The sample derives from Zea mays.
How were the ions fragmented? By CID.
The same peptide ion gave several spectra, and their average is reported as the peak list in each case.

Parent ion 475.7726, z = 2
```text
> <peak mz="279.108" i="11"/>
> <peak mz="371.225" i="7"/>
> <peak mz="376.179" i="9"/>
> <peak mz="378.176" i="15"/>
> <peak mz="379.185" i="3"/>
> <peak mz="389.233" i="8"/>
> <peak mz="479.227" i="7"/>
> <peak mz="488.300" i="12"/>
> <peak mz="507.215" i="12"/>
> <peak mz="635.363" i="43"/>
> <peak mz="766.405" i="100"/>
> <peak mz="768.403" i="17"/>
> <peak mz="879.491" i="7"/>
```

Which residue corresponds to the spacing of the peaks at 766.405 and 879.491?
Peak-to-peak difference 113.086; matches leucine or isoleucine (L/I), residue mass 113.084.

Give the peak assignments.
389.233 is y3 +ELK | 488.300 is y4 +V | 635.363 is y5 +F | 766.405 is y6 +M | 879.491 is y7 +I | 371.225 is y3-18 | 279.108 is internal-MF | 376.179 is internal-FVE | 378.176 is internal-MFV | 507.215 is internal-MFVE | 379.185 is internal-MFV M+1

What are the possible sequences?
AIMFVELK 0.99

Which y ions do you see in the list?
y3, y4, y5, y6 and y7.

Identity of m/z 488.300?
The signal at m/z 488.300 corresponds to y4, namely the last 4 residues (VELK), charge 1+.

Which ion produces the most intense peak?
m/z 766.405 is identified as y6, representing the last 6 residues (MFVELK), charge 1+.